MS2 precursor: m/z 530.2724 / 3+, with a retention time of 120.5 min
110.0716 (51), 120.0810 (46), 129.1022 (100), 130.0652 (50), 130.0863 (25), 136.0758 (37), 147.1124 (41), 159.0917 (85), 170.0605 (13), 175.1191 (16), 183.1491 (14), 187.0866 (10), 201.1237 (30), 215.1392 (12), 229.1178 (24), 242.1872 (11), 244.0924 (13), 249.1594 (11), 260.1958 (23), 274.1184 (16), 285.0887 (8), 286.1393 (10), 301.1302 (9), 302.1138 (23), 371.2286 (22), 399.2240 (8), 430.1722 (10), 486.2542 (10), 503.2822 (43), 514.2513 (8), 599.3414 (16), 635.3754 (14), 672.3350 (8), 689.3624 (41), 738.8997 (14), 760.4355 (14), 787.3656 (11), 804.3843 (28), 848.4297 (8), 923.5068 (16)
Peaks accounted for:
y1-H2O 129.1022
y1-NH3 130.0863
y1 147.1124
imm(W) 159.0917
b2 242.1872
y2 260.1958
b3 371.2286
internal WDQ 430.1722
y4-NH3 486.2542
y4 503.2822
b5 599.3414
y5-NH3 672.3350
y5 689.3624
y6-NH3 787.3656
y6 804.3843
ID: IKELDWDWDQLK 99%
PTMs: none; Formula: C74H109N17O22; Monoisotopic mass: 1587.7933 Da; Precursor mass error: +1.3 ppm; Matched intensity: 50%; Residues whose order the peaks leave open: I1-K2, L4-D5, D9-Q10

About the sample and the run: The material is from Arabidopsis thaliana. Conditions of this sample: material: seedlings; time: 8 days growth, 6 h biotin labelling; medium: liquid medium; extract: streptavidin-purified biotinylated proteins, on-bead trypsin digest. Digested with trypsin. The mass spectrometer used for acquisition was Q Exactive Plus.